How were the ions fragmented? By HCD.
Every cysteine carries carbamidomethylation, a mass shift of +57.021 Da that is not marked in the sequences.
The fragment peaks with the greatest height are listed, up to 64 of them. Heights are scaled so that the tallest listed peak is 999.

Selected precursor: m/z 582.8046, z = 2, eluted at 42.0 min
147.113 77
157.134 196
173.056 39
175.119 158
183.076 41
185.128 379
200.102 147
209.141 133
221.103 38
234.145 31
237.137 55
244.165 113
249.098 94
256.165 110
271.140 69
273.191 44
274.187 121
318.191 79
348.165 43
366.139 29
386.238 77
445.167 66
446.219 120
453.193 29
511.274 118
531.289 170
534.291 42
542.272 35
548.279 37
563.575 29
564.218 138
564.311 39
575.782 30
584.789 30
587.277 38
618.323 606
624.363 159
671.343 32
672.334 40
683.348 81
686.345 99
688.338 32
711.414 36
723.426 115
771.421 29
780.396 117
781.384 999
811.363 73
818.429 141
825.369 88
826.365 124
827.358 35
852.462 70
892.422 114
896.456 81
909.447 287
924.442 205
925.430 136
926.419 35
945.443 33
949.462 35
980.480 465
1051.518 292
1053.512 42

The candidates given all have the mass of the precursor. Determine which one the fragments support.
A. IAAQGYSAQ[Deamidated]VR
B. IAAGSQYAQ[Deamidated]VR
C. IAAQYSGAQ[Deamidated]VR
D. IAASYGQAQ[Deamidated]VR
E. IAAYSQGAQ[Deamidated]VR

C
The b and y ion matches total 8 for A, 7 for B, 10 for C, 7 for D and 8 for E.

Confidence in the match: 99%
Peak labels: 157.134 is a2; 175.119 is y1; 185.128 is b2; 200.102 is internal-AQ; 256.165 is b3; 271.140 is internal-AAQ; 274.187 is y2; 446.219 is y8-18^2; 531.289 is y5; 618.323 is y6; 781.384 is y7; 892.422 is y8-17; 909.447 is y8; 980.480 is y9; 1051.518 is y10